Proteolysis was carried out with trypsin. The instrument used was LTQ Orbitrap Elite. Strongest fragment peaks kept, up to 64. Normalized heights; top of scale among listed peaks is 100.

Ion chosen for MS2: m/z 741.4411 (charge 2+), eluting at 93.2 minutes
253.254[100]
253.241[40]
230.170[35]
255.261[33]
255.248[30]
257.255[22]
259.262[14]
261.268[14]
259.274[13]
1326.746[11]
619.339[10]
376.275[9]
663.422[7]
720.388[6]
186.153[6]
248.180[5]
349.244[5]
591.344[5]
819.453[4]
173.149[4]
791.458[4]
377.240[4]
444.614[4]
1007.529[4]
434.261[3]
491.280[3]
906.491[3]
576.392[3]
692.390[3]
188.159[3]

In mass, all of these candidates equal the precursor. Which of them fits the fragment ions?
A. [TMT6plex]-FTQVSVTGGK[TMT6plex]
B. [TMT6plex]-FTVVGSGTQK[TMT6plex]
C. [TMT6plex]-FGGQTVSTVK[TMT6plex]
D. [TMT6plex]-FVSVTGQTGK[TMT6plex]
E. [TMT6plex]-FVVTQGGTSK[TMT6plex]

Choose C, [TMT6plex]-FGGQTVSTVK[TMT6plex]. In terms of matched b and y ions, the counts are 2 for A, 2 for B, 11 for C, 2 for D and 2 for E.

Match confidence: almost certain
Fragment ions:
230.170 tag ion
349.244 a1
376.275 y1
377.240 b1
434.261 b2
491.280 b3
576.392 y3
591.344 a4
619.339 b4
663.422 y4
692.390 a5
720.388 b5
791.458 a6
819.453 b6
906.491 b7
1007.529 b8